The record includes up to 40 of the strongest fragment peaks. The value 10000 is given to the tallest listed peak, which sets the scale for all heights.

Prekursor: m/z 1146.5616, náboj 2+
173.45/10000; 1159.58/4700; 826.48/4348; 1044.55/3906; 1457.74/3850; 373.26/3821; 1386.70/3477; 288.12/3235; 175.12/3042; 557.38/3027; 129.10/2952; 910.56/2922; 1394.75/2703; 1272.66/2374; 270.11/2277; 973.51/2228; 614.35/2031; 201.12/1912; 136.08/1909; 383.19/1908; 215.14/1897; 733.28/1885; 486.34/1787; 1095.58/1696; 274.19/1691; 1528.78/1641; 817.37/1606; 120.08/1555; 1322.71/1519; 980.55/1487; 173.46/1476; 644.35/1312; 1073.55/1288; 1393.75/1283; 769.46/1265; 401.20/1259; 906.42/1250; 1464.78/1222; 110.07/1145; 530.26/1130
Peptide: GETLFDTAANLDAM[Oxidation]GPDAIVVR
Confidence: 0.99
Alternative assignments: n/a
Modified residues: oxidation on M14
Elemental formula: C98H158N26O35S
Monoisotopic mass: 2291.1104 Da
Error: -0.7 ppm
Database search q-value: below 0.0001
Stretches of unproven order: G1-T3, F5-T7, P16-D17
Identified fragments: 120.08 [imm. F], 175.12 [y1], 215.14 [int TL], 270.11 [b3-H2O], 274.19 [y2], 288.12 [b3], 373.26 [y3], 383.19 [b4-H2O], 401.20 [b4], 486.34 [y4], 530.26 [b5-H2O], 557.38 [y5], 769.46 [y7], 817.37 [b8-H2O], 826.48 [y8], 906.42 [b9], 973.51 [y9], 980.55 [y10-CH4SO], 1044.55 [y10], 1095.58 [y11-CH4SO], 1159.58 [y11], 1272.66 [y12], 1322.71 [y13-CH4SO], 1386.70 [y13], 1393.75 [y14-CH4SO], 1457.74 [y14], 1464.78 [y15-CH4SO], 1528.78 [y15]

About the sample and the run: Species in the dataset: Sulfurospirillum multivorans and Sulfurospirillum cavolei NBRC 109482. Sample conditions: material: cells; extract: crude extract, short SDS gel cleanup. Digestion was done with trypsin. MS instrument: Orbitrap Fusion | fragmentation: HCD.